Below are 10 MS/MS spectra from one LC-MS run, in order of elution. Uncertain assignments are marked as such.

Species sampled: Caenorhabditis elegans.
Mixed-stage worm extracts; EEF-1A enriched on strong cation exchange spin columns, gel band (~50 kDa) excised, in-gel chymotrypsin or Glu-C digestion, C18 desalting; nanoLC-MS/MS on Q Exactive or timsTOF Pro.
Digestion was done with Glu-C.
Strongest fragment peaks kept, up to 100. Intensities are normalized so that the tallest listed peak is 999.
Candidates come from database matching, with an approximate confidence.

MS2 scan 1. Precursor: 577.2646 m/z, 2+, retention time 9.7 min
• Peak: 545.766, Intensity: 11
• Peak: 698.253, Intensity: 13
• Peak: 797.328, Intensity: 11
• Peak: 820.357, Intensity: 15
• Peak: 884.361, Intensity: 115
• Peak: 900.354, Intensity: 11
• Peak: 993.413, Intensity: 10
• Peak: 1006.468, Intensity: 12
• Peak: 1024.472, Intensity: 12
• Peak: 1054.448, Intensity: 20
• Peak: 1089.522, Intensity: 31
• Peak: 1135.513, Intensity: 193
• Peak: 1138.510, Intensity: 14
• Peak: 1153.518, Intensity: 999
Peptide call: [Acetyl]-VKSVEM[Oxidation]HHE
Confidence: 40%
Peak annotations:
ion	m/z
y5	698.253
y6	797.328
y7-64	820.357
y7	884.361
b8	1006.468

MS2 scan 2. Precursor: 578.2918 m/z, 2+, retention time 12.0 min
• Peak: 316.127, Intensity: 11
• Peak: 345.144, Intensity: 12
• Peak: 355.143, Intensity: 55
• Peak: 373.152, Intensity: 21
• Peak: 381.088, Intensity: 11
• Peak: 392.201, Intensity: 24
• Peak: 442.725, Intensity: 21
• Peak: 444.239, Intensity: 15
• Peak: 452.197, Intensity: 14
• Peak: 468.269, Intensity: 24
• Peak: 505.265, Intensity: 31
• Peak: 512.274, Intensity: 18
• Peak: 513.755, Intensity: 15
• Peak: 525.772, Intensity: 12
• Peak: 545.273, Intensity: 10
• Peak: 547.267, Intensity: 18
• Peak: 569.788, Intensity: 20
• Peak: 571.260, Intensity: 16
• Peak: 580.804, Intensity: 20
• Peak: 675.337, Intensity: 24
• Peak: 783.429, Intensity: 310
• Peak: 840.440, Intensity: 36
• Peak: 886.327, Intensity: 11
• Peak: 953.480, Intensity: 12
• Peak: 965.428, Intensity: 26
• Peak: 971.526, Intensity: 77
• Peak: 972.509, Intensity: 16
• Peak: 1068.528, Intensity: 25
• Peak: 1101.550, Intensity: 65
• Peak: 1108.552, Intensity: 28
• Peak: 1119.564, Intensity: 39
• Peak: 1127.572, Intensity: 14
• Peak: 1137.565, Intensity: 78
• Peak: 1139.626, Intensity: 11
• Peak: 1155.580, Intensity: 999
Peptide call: SPSTPLEKPAE
Confidence: 40%
Peak annotations:
ion	m/z
y4	444.239
y10-18(2+)	525.772
precursor-17(2+)	569.788
y7	783.429
b8	840.440
y9-18	953.480

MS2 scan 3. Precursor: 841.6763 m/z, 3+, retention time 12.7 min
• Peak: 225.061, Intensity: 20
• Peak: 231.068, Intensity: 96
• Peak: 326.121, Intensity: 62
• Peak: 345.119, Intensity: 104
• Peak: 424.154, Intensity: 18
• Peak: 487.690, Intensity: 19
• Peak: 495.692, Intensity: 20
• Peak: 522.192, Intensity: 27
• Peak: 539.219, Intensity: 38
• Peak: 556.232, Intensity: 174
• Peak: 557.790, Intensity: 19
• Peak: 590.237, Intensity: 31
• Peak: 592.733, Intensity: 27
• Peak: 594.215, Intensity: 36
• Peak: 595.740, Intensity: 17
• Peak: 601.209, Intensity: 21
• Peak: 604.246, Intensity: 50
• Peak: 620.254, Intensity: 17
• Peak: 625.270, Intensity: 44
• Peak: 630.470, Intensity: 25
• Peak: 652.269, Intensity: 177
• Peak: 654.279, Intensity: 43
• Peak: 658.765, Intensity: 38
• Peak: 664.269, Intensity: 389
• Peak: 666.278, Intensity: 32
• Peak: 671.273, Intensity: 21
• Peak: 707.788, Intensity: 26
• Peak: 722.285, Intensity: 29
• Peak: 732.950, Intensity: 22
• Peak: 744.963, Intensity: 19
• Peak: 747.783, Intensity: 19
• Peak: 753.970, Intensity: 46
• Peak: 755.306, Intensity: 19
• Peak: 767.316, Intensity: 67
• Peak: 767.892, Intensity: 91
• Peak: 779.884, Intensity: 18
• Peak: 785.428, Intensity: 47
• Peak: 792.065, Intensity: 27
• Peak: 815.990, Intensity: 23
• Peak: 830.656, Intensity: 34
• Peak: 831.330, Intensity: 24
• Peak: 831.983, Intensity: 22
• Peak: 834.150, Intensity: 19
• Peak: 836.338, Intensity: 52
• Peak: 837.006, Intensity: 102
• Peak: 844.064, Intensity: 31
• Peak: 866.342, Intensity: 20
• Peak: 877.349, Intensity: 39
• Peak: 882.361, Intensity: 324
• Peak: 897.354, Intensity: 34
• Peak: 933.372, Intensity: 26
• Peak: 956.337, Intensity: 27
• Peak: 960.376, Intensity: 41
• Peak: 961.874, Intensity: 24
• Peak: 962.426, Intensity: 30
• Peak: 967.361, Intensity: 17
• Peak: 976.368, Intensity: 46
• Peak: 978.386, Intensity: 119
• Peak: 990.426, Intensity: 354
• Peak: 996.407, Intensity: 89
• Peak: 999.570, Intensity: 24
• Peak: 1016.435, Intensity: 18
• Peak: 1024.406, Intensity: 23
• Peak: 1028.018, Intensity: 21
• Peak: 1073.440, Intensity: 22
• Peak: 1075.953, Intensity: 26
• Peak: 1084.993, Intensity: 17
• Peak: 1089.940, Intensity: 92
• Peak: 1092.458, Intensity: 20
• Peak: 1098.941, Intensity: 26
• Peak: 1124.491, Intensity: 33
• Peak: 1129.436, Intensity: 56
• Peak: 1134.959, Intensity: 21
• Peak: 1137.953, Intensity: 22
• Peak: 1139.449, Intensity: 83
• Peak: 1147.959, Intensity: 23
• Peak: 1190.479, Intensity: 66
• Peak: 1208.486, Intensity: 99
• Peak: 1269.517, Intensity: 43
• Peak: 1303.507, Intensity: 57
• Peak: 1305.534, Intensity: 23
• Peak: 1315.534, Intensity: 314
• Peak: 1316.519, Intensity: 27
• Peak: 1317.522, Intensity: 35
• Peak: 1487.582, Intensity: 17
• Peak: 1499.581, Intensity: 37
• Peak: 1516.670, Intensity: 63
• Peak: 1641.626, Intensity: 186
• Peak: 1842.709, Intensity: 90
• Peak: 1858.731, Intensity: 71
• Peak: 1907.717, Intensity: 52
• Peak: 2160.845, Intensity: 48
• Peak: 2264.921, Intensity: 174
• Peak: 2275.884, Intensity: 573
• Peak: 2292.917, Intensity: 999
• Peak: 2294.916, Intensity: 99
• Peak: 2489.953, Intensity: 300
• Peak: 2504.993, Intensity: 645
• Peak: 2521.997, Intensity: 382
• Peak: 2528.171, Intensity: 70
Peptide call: none found

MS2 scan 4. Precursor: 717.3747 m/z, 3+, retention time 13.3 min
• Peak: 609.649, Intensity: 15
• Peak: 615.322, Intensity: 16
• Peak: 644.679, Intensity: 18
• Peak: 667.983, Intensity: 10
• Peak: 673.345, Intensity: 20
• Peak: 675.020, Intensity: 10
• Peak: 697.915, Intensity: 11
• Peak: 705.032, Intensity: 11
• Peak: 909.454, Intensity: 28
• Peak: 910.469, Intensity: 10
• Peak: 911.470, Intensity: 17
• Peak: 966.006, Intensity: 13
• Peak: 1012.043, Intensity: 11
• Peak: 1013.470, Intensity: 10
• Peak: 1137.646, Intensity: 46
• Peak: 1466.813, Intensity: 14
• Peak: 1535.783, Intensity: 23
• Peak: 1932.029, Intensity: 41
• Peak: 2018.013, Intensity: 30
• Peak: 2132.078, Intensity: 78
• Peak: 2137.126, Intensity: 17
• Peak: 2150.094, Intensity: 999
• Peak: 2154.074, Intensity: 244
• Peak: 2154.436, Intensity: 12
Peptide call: ARTFHAQVIIM[Oxidation]NHPGQISN
Confidence: 85%
PTMs: oxidation on M11
Taxon: Caenorhabditis elegans
Order not fixed by the main ion series: A1-V8, M11-H13, P14-Q16
Peak annotations:
ion	m/z
b16(2+)	909.454
b8	911.470
b17(2+)	966.006
b10	1137.646
b13	1535.783
b18	2018.013

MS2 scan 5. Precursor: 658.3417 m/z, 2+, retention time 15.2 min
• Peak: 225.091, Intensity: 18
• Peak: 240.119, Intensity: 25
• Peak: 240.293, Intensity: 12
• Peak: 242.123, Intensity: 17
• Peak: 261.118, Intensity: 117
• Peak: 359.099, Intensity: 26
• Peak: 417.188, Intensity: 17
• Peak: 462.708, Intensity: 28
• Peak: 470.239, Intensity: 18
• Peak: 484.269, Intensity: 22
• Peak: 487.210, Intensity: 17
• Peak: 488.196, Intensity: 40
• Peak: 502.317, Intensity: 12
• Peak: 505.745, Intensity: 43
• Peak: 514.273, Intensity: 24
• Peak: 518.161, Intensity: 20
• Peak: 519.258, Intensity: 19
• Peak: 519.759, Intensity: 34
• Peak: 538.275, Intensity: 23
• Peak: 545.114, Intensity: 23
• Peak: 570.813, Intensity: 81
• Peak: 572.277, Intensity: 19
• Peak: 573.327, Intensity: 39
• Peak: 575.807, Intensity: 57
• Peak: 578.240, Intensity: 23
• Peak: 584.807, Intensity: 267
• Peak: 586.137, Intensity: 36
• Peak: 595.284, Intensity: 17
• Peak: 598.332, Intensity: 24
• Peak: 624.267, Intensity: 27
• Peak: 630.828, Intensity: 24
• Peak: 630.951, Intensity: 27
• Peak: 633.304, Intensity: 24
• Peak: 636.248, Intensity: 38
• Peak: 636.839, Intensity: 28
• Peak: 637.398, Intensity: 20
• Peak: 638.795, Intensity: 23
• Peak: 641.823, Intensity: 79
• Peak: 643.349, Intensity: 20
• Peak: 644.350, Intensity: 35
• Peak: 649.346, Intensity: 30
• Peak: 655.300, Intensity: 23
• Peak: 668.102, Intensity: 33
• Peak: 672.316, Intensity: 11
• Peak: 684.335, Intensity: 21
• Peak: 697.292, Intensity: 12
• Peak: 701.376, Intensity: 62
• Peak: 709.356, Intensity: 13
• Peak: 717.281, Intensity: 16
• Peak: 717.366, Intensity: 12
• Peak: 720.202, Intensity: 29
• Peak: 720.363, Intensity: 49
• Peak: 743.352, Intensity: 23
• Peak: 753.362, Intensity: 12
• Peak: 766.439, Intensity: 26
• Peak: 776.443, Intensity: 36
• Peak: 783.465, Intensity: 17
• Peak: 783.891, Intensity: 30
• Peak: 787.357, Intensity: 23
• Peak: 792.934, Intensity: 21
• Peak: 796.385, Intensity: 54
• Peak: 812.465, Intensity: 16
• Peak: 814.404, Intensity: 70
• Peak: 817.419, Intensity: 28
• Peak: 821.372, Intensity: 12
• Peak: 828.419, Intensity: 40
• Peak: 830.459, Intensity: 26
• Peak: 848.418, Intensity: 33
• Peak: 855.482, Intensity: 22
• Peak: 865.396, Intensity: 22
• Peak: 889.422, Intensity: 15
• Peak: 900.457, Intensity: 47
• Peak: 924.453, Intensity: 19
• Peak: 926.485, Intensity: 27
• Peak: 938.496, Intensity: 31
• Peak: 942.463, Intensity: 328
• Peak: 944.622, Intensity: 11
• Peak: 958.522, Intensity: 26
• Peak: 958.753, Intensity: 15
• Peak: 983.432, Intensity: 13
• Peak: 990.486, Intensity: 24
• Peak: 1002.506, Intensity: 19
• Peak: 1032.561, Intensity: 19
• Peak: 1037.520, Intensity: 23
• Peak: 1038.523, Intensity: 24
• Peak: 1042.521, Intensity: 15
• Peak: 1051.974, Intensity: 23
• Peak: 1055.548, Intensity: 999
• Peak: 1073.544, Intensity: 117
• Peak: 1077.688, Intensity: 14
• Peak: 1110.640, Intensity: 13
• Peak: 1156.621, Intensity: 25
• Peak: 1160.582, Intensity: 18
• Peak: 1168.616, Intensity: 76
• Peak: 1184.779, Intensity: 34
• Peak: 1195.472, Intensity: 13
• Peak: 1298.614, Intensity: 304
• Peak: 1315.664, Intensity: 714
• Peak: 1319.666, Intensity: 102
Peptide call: [Acetyl]-LSDEQKAQIIE
Confidence: 85%
PTMs: acetylation on the N-terminus
Taxon: Caenorhabditis elegans
Order not fixed by the main ion series: Q5-K6
Peak annotations:
ion	m/z
y4-18	484.269
b4	487.210
b9-18(2+)	519.258
b9-17(2+)	519.759
y10-17(2+)	572.277
y5	573.327
b10-18(2+)	575.807
b10(2+)	584.807
precursor-18(2+)	649.346
b6	743.352
b7-18	796.385
y7-17	812.465
b7	814.404
b8-18	924.453
b8	942.463
y8	958.522
b9-18	1037.520
b9-17	1038.523
b9	1055.548
y9	1073.544
y10	1160.582
b10	1168.616

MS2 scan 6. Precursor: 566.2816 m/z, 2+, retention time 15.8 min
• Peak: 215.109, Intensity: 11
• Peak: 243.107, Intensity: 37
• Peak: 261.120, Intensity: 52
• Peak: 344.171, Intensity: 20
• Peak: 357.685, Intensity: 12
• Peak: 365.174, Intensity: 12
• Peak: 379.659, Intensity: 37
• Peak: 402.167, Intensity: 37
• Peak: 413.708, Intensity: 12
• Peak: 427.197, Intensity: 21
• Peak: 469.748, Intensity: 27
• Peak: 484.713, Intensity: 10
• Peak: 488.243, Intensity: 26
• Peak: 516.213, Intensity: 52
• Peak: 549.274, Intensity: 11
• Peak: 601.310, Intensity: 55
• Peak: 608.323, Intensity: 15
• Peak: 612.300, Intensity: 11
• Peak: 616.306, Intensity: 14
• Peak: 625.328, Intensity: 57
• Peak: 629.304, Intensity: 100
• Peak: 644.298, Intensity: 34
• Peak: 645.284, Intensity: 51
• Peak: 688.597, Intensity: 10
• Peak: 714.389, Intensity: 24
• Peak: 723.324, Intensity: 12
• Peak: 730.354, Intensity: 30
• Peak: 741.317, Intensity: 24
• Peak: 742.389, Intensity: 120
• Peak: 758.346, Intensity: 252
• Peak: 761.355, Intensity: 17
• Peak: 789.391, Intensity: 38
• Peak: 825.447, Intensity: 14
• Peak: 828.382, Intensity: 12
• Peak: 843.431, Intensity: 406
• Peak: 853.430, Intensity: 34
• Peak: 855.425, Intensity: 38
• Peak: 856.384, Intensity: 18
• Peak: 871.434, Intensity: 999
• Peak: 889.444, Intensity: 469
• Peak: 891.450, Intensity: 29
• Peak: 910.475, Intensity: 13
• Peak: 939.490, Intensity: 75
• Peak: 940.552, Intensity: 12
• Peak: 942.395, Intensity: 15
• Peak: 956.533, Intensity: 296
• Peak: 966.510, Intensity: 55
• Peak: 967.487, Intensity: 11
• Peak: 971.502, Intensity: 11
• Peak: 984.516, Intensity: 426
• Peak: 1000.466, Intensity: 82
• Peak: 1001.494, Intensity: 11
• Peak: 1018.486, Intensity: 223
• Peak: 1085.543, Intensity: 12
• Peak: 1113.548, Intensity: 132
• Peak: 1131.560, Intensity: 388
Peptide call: IETYHNLLE
Confidence: 99%
PTMs: none
Taxon: Homo sapiens
Order not fixed by the main ion series: T3-Y4
Peak annotations:
ion	m/z
a5	616.306
y5	625.328
b5	644.298
a6	730.354
b6-17	741.317
b6	758.346
a7	843.431
b7-18	853.430
b7	871.434
y7	889.444
b8-18	966.510
b8-17	967.487
b8	984.516
y8-18	1000.466
y8	1018.486

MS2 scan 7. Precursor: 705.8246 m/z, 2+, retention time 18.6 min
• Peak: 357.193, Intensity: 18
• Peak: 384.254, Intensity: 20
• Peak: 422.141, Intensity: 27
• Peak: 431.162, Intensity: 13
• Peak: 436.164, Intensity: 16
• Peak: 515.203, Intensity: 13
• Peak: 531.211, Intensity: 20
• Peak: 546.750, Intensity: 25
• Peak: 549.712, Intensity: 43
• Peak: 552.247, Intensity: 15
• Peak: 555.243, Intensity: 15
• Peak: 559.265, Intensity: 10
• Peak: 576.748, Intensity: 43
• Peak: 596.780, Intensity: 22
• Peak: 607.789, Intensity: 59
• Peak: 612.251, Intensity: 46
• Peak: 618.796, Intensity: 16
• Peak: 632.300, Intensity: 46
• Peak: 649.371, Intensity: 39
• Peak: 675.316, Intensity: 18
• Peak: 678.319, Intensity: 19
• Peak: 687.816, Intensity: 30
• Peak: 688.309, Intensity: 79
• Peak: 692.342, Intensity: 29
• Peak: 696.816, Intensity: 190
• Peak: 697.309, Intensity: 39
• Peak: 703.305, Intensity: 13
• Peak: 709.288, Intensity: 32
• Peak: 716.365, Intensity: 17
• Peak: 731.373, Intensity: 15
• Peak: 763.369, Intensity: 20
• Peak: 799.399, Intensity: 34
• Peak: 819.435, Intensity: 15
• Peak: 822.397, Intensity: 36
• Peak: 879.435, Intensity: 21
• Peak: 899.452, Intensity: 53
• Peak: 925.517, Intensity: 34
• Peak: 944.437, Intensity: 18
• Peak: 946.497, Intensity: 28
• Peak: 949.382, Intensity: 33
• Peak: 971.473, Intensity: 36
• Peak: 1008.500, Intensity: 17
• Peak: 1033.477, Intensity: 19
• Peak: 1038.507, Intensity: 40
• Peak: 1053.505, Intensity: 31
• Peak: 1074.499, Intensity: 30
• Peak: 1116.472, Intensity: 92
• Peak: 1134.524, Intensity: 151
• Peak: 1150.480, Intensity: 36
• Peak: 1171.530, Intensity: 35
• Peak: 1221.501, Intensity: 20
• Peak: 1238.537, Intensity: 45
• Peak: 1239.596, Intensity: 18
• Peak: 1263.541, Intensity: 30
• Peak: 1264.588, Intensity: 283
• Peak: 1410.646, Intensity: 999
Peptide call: [Acetyl]-WEEKLATAYEE
Confidence: 45%
Peak annotations:
ion	m/z
b9-17(2+)	559.265
y5	612.251
b10(2+)	632.300
precursor-18(2+)	696.816
precursor-17(2+)	697.309
b6	799.399
b8	971.473
y9	1053.505
b9	1134.524
precursor	1410.646

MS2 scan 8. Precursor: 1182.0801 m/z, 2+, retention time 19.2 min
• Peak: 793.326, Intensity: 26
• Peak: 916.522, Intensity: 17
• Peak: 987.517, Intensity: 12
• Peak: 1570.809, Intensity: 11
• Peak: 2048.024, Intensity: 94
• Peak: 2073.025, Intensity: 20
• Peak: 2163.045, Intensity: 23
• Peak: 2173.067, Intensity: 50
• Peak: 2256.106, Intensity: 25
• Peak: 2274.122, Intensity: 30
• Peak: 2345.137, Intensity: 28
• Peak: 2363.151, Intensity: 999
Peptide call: TVDPKLYVADQQLVDAADETTA
Confidence: 90%
PTMs: none
Taxon: Caenorhabditis elegans
Order not fixed by the main ion series: T1-V2, P4-V8, A9-V14, D15-T20
Peak annotations:
ion	m/z
y8	793.326
b8	916.522
y19	2048.024
y20	2163.045
b20	2173.067
b21-18	2256.106
b21	2274.122

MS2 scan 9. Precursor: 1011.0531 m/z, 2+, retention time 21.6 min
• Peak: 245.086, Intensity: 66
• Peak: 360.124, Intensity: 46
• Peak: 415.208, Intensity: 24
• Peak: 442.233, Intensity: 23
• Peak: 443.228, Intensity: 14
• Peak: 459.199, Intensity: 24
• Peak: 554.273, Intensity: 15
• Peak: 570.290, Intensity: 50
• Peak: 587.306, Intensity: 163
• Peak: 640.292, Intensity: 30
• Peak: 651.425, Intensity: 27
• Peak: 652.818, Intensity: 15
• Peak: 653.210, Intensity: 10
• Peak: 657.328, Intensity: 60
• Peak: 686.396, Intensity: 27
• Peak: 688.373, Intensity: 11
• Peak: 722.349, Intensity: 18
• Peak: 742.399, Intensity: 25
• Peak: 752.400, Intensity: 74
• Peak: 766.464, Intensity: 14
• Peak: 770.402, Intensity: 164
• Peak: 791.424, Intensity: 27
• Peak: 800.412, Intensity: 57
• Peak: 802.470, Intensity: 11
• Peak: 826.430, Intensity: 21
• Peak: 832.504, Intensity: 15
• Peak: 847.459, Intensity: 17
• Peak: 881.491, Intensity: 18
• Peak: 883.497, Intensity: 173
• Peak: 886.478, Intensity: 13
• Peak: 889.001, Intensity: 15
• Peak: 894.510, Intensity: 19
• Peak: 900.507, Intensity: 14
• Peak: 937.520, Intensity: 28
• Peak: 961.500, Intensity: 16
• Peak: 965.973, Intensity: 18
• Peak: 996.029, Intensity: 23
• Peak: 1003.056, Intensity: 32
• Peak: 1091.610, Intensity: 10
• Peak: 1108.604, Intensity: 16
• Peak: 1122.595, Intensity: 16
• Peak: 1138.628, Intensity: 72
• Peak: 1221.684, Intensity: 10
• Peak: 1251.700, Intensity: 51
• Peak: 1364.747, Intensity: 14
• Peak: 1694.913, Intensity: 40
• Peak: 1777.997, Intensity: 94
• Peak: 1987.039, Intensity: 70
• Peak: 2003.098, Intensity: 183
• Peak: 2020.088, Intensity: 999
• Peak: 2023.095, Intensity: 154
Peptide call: [Acetyl]-VSVNQSLLQPLNVKVDPE
Confidence: 85%
PTMs: acetylation on the N-terminus
Taxon: Homo sapiens
Order not fixed by the main ion series: V1-V3, Q9-P10, N12-V13, K14-D16
Peak annotations:
ion	m/z
b4	442.233
int(NQSL)	443.228
b5	570.290
y5	587.306
b6-17	640.292
int(PLNVKV)	651.425
b6	657.328
b7-18	752.400
b7	770.402
y7	800.412
y15(2+)	847.459
b8	883.497
b16(2+)	889.001
b17(2+)	937.520
b10	1108.604
y10	1138.628
b11	1221.684
y11	1251.700

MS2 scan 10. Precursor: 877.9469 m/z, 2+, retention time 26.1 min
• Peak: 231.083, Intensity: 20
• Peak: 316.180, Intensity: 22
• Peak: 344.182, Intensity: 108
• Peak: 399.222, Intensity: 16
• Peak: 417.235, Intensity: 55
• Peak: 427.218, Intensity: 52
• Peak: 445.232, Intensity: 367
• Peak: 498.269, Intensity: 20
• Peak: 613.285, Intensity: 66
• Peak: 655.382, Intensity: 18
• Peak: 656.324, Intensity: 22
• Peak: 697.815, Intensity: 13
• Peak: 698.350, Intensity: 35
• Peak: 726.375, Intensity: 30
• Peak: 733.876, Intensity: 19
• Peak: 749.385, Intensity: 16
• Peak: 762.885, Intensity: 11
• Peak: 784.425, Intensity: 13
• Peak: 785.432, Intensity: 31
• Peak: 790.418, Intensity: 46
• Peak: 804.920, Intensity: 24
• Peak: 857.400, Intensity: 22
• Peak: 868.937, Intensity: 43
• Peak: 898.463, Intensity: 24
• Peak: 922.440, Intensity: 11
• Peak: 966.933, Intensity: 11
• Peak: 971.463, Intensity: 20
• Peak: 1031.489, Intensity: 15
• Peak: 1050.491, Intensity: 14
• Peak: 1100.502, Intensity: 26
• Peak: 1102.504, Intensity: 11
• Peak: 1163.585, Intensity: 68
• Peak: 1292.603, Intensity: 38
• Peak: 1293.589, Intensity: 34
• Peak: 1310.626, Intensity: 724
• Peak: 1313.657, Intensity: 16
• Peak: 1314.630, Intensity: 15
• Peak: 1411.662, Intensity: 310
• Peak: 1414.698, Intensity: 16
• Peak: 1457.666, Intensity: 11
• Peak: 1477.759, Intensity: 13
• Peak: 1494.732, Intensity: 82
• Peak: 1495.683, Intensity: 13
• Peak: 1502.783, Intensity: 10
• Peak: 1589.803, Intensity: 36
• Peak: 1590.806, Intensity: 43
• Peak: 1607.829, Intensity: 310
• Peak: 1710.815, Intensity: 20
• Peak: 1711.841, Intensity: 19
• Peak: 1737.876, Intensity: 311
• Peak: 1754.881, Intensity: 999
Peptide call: [Delta:H(2)C(2)]-FGLTPIENMLSHQLE
Confidence: 85%
PTMs: an acetaldehyde adduct on the N-terminus
Taxon: Caenorhabditis elegans
Order not fixed by the main ion series: F1-G2, P5-I6, S11-Q13
Peak annotations:
ion	m/z
y5	613.285
b6	655.382
int(PIENML)	698.350
y6	726.375
y13(2+)	762.885
b7	784.425
precursor-18(2+)	868.937
b8	898.463
y8	971.463
y9	1100.502
y11-17	1293.589
y11	1310.626
y12	1411.662
b13	1494.732
b14-18	1589.803
b14-17	1590.806
b14	1607.829
precursor	1754.881